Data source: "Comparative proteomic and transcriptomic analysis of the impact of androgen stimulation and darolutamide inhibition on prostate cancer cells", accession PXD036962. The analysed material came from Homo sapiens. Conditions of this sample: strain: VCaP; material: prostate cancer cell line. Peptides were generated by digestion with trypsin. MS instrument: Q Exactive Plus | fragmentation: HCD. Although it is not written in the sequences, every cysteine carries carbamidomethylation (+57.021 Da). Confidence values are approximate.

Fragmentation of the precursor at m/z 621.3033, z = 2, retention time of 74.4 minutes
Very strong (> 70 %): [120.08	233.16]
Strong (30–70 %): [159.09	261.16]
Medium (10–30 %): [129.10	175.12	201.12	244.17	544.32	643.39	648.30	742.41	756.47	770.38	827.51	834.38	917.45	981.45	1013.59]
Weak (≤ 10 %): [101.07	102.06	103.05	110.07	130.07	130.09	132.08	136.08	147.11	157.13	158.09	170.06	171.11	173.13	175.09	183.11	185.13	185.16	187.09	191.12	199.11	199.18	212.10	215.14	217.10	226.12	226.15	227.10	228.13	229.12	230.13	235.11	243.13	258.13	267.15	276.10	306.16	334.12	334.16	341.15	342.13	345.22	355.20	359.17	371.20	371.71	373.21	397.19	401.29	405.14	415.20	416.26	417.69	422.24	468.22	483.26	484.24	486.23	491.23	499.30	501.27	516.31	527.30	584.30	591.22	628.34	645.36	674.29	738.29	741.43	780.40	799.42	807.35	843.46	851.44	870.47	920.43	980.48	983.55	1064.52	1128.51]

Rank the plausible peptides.
LFFWM(ox)QEPK
Est. probability: 99%

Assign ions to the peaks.
  147.11 y1 +K
  244.17 y2 +P
  373.21 y3 +E
  501.27 y4 +Q
  648.30 y5 +M(ox)
  834.38 y6 +W
  417.69 y6++
  981.45 y7 +F
  491.23 y7++
  1128.51 y8 +F
  261.16 b2 +LF
  129.10 y1-H2O
  130.09 y1-NH3
  226.15 y2-H2O
  355.20 y3-H2O
  483.26 y4-H2O
  484.24 y4-NH3
  584.30 y5-CH4SO
  770.38 y6-CH4SO
  917.45 y7-CH4SO
  1064.52 y8-CH4SO
  233.16 a2
  199.11 int EP-CO
  227.10 int EP
  276.10 int M(ox)Q
  306.16 int FW-CO
  334.12 int WM(ox)
  334.16 int FW
  405.14 int M(ox)QE
  591.22 int WM(ox)QE
  101.07 imm Q
  102.06 imm E
  120.08 imm F
  159.09 imm W
Further peaks fit a co-eluting peptide: EVWALVQAGIR, charge 2, m/z 621.35; its peaks: y1 175.12, b2 229.12, y3 345.22, b3 415.20, y4 416.26, b4 486.23, y5 544.32, y6 643.39, y7 756.47, y8 827.51, y9 1013.59